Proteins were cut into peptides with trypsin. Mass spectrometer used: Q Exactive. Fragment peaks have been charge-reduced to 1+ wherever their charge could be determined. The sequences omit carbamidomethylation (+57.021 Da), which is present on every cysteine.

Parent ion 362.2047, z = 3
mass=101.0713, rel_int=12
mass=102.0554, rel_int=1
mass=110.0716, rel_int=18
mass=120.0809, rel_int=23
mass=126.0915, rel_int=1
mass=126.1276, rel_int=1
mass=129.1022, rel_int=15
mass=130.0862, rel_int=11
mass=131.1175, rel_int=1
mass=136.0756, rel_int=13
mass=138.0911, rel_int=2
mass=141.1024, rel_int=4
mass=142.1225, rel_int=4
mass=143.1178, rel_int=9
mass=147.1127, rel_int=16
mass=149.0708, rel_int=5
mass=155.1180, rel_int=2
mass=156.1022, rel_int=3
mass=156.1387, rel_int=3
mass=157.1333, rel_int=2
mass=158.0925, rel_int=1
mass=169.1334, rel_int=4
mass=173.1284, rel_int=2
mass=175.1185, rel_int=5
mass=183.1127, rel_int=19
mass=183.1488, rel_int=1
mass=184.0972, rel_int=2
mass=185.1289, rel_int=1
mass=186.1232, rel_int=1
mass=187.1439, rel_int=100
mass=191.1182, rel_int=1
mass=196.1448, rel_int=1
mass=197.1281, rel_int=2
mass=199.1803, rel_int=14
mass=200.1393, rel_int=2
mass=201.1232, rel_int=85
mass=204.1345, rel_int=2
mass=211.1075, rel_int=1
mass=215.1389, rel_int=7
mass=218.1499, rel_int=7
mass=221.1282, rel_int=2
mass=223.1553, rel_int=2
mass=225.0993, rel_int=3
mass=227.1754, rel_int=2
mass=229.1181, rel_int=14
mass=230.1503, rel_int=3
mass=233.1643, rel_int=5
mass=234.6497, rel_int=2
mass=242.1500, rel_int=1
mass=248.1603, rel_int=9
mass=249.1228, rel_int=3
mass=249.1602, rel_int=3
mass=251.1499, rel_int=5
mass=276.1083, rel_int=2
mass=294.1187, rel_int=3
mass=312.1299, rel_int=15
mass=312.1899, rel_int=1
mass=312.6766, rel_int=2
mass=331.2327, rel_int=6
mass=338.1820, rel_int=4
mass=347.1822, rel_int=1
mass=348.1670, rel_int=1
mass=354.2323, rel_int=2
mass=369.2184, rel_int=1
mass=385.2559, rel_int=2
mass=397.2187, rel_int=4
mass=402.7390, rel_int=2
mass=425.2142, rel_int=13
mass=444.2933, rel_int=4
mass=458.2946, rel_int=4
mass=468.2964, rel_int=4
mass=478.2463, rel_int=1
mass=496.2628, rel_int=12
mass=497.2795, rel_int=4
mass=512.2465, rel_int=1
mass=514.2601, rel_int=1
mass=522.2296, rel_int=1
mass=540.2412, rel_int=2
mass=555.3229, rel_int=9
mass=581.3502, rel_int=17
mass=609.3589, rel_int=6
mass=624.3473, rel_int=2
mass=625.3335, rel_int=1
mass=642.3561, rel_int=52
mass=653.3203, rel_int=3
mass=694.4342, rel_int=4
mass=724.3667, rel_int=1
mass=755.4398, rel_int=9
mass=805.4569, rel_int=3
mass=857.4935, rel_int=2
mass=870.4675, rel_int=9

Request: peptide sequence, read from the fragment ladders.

With m/z 362.2047 and charge 3+, the precursor has a neutral mass of 1083.592 Da.

y ions in order from the C-terminus, measured from water plus a proton (19.018):
y1 147.1127: +128.0949 = K
y2 218.1499: +71.0372 = A
y3 331.2327: +113.0828 = L/I
y4 468.2964: +137.0637 = H
y5 555.3229: +87.0265 = S
y6 642.3561: +87.0332 = S
y7 755.4398: +113.0837 = L/I
y8 870.4675: +115.0277 = D
MH+ minus the last y ion: 214.13 = a gap that could be L/I + T

These steps get as far as [gap 214.13]DLSSHLAK, leaving the gaps open. I and L are not distinguished.

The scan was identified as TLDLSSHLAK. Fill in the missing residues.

214.13 = TL (calculated 214.132)
Whole peptide: calculated 1083.592 Da, measured 1083.592.

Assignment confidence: near certain
Matched peaks:
- 187.1439: a2
- 201.1232: y2-NH3
- 642.3561: y6
- 110.0716: immonium H
- 147.1127: y1
- 312.1299: int(SSH)
- 129.1022: y1-H2O
- 229.1181: int(LD)
- 425.2142: int(LSSH)
- 130.0862: y1-NH3
- 870.4675: y8
- 555.3229: y5
- 755.4398: y7
- 215.1389: b2
- 218.1499: y2
- 331.2327: y3
- 251.1499: int(HL)
- 468.2964: y4
- 338.1820: int(SHL)
- 294.1187: int(SSH-H2O)
- 225.0993: int(SH)
- 223.1553: int(HL-CO)
- 197.1281: b2-H2O
- 157.1333: int(LA-CO)
- 200.1393: y2-H2O
- 624.3473: y6-H2O
- 234.6497: y4²⁺
- 312.6766: y6-H2O²⁺
- 369.2184: y7-H2O²⁺
- 625.3335: y6-NH3
- 185.1289: int(LA)